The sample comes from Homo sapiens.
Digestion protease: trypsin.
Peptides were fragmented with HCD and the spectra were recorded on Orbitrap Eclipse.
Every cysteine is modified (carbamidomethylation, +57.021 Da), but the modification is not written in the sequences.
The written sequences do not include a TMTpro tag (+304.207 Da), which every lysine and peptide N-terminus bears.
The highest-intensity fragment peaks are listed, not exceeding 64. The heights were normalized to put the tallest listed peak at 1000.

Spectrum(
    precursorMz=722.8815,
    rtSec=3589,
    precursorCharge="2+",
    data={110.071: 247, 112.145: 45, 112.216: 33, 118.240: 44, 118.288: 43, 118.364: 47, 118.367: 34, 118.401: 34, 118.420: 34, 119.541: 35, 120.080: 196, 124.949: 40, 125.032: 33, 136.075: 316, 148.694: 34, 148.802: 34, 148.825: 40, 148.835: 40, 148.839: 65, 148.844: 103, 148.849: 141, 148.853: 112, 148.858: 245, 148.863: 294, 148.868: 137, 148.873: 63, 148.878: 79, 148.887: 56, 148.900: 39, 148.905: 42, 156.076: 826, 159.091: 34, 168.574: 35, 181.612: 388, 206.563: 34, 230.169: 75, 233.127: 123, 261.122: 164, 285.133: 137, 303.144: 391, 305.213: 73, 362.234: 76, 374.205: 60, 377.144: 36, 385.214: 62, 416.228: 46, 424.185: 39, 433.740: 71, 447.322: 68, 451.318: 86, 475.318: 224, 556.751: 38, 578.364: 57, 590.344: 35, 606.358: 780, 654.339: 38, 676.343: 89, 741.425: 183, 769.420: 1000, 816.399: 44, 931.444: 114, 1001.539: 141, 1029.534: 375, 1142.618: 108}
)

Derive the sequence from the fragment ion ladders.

The precursor ion at m/z 722.8815 carries charge 2+, so its neutral mass is 1443.748 Da.

y ions read from the C-terminal end; the starting point is water plus a proton (19.018):
y1 156.076: +137.058 = H
y2 303.144: +147.068 = F
y3 416.228: +113.084 = L/I
y5 676.343: +260.115 = perhaps L/I + M(+15.99), or P + Y (order unknown)
Going from the last y ion to the whole peptide (MH+): 768.41 = a stretch that the mass alone does not identify

With a proton (1.007) as the starting point, the b ladder from the N-terminus reads:
b1 362.234: +361.227 = G with the terminal +304.21
b2 475.318: +113.084 = L/I
b3 606.358: +131.040 = M
b4 769.420: +163.062 = Y
b6 1029.534: +260.114 = perhaps L/I + M(+15.99), or P + Y (order unknown)
b7 1142.618: +113.084 = L/I
Subtract the last b ion from the whole peptide (MH+, less water): 284.13 = perhaps F + H (order unknown)

So far the sequence reads GLMY[260.114]LFH, with masses in place of the unread parts. L is written for L/I.

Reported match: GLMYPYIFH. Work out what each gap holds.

260.114: PY, 260.116 by calculation
The peptide's calculated mass is 1443.755 Da.

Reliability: 0.99
Annotation: 110.071 immonium H; 120.080 immonium F; 136.075 immonium Y; 156.076 y1; 233.127 int. YP-CO; 261.122 int. YP; 285.133 y2-H2O; 303.144 y2; 305.213 intact tag; 362.234 b1; 374.205 int. PYI; 416.228 y3; 424.185 int. YPY; 447.322 a2; 475.318 b2; 578.364 a3; 606.358 b3; 676.343 y5; 741.425 a4; 769.420 b4; 1001.539 a6; 1029.534 b6; 1142.618 b7